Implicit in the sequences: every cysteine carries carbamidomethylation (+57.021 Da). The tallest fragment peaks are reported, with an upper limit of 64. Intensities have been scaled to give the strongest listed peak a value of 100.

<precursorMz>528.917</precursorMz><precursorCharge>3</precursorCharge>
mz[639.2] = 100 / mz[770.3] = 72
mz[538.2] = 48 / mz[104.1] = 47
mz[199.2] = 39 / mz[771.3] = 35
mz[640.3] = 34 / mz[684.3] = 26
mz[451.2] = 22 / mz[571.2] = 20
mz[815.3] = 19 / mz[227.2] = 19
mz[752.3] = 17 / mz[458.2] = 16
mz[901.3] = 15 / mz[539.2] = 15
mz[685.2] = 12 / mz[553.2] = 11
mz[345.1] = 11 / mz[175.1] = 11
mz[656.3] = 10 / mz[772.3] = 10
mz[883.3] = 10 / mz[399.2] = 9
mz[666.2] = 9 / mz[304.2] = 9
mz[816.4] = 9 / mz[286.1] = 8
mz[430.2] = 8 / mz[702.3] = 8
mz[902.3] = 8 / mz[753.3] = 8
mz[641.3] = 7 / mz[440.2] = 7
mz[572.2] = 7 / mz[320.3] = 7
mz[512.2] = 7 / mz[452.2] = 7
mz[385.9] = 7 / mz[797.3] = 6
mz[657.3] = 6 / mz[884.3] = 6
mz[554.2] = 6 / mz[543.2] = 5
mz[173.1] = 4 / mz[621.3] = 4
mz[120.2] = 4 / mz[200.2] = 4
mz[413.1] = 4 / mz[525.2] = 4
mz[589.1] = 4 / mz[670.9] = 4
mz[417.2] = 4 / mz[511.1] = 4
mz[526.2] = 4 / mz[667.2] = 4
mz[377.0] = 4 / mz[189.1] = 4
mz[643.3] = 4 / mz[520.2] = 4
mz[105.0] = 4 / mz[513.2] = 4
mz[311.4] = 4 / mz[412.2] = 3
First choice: LLGDGDLMMTSFER
Confidence: near certain, 99%
Next best: none
Modifications: none
Molecular formula: C67H109N17O23S2
Calculated monoisotopic mass: 1583.7324 Da
Explained intensity: 77%
Backbone bonds with an ion: 10 of 13
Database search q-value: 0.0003
Source protein: Ankyrin repeat domain-containing protein 11 (Ankrd11, E9Q4F7)
Position in protein: 1562-1575
Protein's organism: Mus musculus
Marked peaks: y1 = 175.1, y2 = 304.2, y3 = 451.2, y4 = 538.2, y5 = 639.2, y6 = 770.3, y7 = 901.3, b2 = 227.2, b4 = 399.2, b6 = 571.2, b7 = 684.3, b8 = 815.3, y4-H2O = 520.2, y5-H2O = 621.3, y6-H2O = 752.3, y7-H2O = 883.3, b6-H2O = 553.2, b7-H2O = 666.2, b8-H2O = 797.3, a2 = 199.2, imm M = 104.1, y3 13C = 452.2, y4 13C = 539.2, b6 13C = 572.2, y5 13C = 640.3, b7-H2O 13C = 667.2, b7 13C = 685.2, y6 13C = 771.3, b8 13C = 816.4, y7-H2O 13C = 884.3, y7 13C = 902.3

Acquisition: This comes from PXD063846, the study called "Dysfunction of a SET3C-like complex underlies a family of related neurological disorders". Sampled organism(s): Mus musculus. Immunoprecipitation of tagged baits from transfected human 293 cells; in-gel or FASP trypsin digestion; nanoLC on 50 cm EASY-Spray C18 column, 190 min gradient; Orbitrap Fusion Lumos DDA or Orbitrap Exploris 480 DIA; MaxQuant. The sample: material: cells; treatment: bait: wild-type EGFP-ANKRD11. Digestion enzyme: trypsin. Precursor fragmentation: HCD. Fragment tolerance: 0.5 m/z.